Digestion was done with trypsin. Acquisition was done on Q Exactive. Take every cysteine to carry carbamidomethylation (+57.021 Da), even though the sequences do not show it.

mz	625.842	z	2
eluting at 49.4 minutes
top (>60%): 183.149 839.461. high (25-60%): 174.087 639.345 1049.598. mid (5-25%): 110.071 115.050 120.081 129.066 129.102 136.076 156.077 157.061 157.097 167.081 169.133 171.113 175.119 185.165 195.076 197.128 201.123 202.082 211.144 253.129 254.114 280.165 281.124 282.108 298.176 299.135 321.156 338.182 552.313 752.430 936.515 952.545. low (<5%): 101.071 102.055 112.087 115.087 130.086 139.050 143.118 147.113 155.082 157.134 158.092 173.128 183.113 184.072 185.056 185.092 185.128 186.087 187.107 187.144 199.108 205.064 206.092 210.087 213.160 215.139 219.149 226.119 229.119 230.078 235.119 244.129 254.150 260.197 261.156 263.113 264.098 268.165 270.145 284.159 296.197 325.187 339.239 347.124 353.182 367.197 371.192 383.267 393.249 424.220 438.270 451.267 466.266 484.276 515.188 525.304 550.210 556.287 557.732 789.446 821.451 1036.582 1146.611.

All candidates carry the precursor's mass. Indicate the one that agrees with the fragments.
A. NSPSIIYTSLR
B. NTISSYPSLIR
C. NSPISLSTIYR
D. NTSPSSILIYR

NSPISLSTIYR, listed as C.

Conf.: 99%
Ions assigned:
- 112.09: immonium R-NH3
- 136.08: immonium Y
- 157.10: internal SP-CO
- 158.09: y1-NH3
- 167.08: internal SP-H2O
- 173.13: internal IS-CO
- 174.09: a2
- 175.12: y1
- 183.11: internal IS-H2O
- 183.15: internal PI-CO
- 184.07: b2-H2O
- 185.06: b2-NH3
- 185.09: internal SP
- 187.14: internal TI-CO
- 197.13: internal TI-H2O
- 201.12: internal IS
- 202.08: b2
- 211.14: internal PI
- 215.14: internal TI
- 280.17: internal SPI-H2O
- 281.12: b3-H2O
- 282.11: b3-NH3
- 298.18: internal SPI
- 299.14: b3
- 321.16: y2-NH3
- 338.18: y2
- 451.27: y3
- 525.30: y9^2+
- 552.31: y4
- 639.35: y5
- 752.43: y6
- 821.45: y7-H2O
- 839.46: y7
- 952.55: y8
- 1049.60: y9